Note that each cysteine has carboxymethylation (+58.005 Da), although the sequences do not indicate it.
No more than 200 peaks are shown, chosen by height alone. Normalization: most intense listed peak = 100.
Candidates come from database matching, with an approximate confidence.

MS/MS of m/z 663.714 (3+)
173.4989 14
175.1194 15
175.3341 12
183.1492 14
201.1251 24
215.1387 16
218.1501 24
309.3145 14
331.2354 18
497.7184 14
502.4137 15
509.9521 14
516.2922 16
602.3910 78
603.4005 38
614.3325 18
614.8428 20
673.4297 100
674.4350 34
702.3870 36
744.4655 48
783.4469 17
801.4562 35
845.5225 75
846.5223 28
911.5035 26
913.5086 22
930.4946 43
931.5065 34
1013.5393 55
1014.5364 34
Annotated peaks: 218.1501 [y2 +AK], 331.2354 [y3 +I], 602.3910 [y6 +GTL], 673.4297 [y7 +A], 744.4655 [y8 +A], 845.5225 [y9 +T], 702.3870 [b6], 801.4562 [b7 +V], 930.4946 [b8 +E], 201.1251 [y2-NH3], 783.4469 [b7-H2O], 1013.5393 [b9-H2O], 215.1387 [int(TL)], 674.4350 [y7+i], 846.5223 [y9+i], 1014.5364 [b9-H2O+i]
Top candidate: YPLLNTVETLTAAGTLIAK
Probability correct: 0.99
Modifications: none
Chemical formula: C91H153N21O28
Monoisotopic mass: 1988.1194 Da
Intensity explained: 70%
Bonds covered: 9 of 18
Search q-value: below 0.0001
Source protein: Rho GTPase-activating protein 45 (Arhgap45, Q3TBD2)

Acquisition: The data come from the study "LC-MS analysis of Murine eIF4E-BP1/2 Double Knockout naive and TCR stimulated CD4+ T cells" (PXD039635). This one is from Mus musculus. Experimental condition: material: CD4+ T cells. Peptides were produced with trypsin as the protease. Instrument used: Orbitrap Fusion.